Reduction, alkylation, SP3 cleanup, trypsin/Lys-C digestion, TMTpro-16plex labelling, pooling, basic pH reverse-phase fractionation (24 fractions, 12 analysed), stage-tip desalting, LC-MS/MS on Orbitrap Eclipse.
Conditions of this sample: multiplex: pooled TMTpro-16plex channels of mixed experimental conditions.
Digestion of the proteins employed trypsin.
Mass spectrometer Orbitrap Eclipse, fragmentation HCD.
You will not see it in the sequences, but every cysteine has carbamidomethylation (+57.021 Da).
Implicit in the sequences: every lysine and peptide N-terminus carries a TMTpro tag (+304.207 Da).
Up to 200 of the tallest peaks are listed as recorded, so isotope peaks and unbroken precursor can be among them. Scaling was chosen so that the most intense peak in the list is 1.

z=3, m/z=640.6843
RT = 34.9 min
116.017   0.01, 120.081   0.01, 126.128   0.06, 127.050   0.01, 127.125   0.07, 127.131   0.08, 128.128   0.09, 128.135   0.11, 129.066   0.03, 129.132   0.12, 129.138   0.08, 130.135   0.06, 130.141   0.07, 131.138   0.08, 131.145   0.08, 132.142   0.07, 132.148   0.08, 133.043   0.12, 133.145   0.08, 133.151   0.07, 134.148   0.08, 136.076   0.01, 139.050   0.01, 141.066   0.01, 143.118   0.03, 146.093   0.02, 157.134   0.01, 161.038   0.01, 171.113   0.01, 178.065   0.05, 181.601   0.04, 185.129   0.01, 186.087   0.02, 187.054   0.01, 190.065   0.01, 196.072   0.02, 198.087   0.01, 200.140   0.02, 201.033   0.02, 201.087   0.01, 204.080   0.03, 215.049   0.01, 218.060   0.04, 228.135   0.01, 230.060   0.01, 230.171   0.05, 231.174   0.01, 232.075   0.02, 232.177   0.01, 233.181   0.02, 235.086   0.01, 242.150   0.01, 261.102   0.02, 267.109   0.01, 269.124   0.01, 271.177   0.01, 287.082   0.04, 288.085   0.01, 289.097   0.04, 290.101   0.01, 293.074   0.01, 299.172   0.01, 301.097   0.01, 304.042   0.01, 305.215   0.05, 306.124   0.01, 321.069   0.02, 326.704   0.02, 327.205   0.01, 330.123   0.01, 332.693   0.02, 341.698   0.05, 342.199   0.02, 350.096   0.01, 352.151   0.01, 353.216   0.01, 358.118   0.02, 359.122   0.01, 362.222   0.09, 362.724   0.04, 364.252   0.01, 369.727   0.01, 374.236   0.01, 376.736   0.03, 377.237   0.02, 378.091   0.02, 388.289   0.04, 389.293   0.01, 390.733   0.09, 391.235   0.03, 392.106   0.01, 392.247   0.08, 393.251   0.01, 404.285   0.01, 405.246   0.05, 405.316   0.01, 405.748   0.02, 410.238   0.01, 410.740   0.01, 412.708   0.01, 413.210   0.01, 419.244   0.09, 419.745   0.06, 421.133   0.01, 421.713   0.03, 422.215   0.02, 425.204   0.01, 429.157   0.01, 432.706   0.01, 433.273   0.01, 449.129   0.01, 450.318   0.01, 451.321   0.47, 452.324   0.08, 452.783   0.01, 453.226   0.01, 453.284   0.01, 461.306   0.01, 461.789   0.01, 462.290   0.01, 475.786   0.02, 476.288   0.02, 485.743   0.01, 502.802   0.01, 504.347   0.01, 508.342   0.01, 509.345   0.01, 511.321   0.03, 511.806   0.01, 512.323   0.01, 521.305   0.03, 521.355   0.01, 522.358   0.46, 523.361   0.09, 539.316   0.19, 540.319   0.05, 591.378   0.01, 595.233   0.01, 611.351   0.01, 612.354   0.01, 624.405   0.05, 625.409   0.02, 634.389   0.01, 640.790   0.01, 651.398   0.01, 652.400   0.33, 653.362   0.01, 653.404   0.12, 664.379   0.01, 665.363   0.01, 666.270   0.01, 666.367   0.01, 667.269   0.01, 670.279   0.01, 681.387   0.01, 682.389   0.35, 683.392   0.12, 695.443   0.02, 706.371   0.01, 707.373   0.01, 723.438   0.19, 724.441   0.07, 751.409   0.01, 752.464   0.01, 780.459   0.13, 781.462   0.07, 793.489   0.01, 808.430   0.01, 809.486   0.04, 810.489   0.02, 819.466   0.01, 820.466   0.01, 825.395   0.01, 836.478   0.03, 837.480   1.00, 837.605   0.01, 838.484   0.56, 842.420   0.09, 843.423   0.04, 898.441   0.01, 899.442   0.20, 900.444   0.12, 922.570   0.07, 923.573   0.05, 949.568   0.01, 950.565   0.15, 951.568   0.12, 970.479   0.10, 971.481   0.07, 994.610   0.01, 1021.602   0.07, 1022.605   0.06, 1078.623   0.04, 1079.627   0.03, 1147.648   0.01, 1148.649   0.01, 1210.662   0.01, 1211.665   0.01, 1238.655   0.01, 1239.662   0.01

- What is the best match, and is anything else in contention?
    SFLAGGIAGCCAK	almost certain

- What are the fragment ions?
  837.480 (b6); 838.484 (b6 iso1); 451.321 (y1); 522.358 (y2); 682.389 (y3); 652.400 (b3); 899.442 (y5); 539.316 (b2); 723.438 (b4); 950.565 (b7); 780.459 (b5); 683.392 (y3 iso1); 133.043 (Imm-C(cam)); 900.444 (y5 iso1); 653.404 (b3 iso1); 129.132 (tag reporter); 951.568 (b7 iso1); 128.135 (tag reporter); 970.479 (y6); 523.361 (y2 iso1); 128.128 (tag reporter); 842.420 (y4); 452.324 (y1 iso1); 129.138 (tag reporter); 134.148 (tag reporter); 131.145 (tag reporter); 127.131 (tag reporter); 133.145 (tag reporter); 392.247 (b1); 131.138 (tag reporter); 132.148 (tag reporter); 922.570 (a7); 130.141 (tag reporter); 133.151 (tag reporter); 724.441 (b4 iso1); 1021.602 (b8); 132.142 (tag reporter); 127.125 (tag reporter); 971.481 (y6 iso1); 781.462 (b5 iso1); 130.135 (tag reporter); 1022.605 (b8 iso1); 126.128 (tag reporter); 305.215 (whole tag); 540.319 (b2 iso1); 341.698 (y3 2+); 624.405 (a3); 923.573 (a7 iso1); 289.097 (int(AGC)); 843.423 (y4 iso1); 218.060 (int(GC)); 809.486 (a6); 1078.623 (b9); 521.305 (b2-H2O); 1079.627 (b9 iso1); 204.080 (int(CA-CO)); 129.066 (int(AG)); 421.713 (y4 2+); 143.118 (int(GI-CO)); 511.321 (a2); 321.069 (int(CC)); 422.215 (y4 2+ iso1); 810.489 (a6 iso1); 625.409 (a3 iso1); 342.199 (y3 2+ iso1); 378.091 (int(GCC)); 186.087 (int(AGG)); 695.443 (a4); 232.075 (int(CA)); 228.135 (int(GGI)); 190.065 (int(GC-CO)); 392.106 (int(CCA)); 242.150 (int(LAG)); 185.129 (int(LA)); 665.363 (y3-NH3); 171.113 (int(GI)); 634.389 (b3-H2O); 299.172 (int(LAGG)); 364.252 (a1); 393.251 (b1 iso1); 120.081 (Imm-F); 512.323 (a2 iso1); 157.134 (int(LA-CO)); 664.379 (y3-H2O); 293.074 (int(CC-CO)); 1210.662 (a10); 819.466 (b6-H2O); 449.129 (int(AGCC)); 504.347 (y2-H2O); 752.464 (a5); 1211.665 (a10 iso1); 485.743 (y6 2+); 666.367 (y3-NH3 iso1); 1239.662 (b10 iso1); 825.395 (y4-NH3); 290.101 (int(AGC) iso1); 1238.655 (b10)

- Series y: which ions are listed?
  y1, y2, y3, y4, y5 and y6.

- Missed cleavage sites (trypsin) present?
  No site was missed.

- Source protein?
  Solute carrier family 25 member 16 (Slc25a16, Q8C0K5), residues 39 to 51.

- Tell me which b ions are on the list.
  b1, b2, b3, b4, b5, b6, b7, b8, b9 and b10.